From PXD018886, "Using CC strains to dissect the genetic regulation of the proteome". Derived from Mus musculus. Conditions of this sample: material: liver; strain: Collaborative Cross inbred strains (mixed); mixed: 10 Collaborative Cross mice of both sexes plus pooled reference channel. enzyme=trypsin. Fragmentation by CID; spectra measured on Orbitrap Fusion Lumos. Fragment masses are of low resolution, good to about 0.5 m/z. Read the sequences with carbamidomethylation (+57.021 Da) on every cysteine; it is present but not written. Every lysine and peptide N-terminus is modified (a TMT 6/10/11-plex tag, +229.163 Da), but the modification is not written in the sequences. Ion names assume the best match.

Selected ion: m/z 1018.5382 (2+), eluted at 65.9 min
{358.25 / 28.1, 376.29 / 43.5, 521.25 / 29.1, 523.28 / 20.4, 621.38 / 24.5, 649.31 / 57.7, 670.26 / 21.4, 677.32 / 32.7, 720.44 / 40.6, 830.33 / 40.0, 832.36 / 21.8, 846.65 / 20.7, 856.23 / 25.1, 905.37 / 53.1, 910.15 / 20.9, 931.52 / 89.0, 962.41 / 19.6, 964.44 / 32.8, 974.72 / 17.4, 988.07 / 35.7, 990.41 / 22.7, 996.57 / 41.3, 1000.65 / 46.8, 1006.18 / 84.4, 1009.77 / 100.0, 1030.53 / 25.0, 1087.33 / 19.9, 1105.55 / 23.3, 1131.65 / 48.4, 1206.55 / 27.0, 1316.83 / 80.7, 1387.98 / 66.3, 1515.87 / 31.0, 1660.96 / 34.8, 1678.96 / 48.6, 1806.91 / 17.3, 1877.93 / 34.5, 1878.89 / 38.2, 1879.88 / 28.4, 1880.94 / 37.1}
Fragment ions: {"y1 +K": 376.29, "y2 +F": 523.28, "y3 +F": 670.26, "y4 +C": 830.33, "y5 +T": 931.52, "y6 +V": 1030.53, "y7 +T": 1131.65, "y9 +GQ": 1316.83, "y10 +A": 1387.98, "y11 +Q": 1515.87, "y12 +Y": 1678.96, "b1 +Q": 358.25, "b2 +Y": 521.25, "b3 +Q": 649.31, "b4 +A": 720.44, "b6 +GQ": 905.37, "b8 +TV": 1105.55, "b9 +T": 1206.55, "b12 +CFF": 1660.96, "a3": 621.38, "precursor-H2O²⁺": 1009.77}
Match: QYQAGQTVTCFFK
Reliability: 0.99
Calculated monoisotopic mass: 2035.0603 Da
Mass error: +0.8 ppm
Intensity explained: 61%
Backbone bonds with an ion: 11 of 12
Protein match: Protein RRP5 homolog (Pdcd11, Q6NS46)
Protein positions: 1156-1168
Precursor neutral mass: 2035.062 Da
Stretches of unproven order: G5-Q6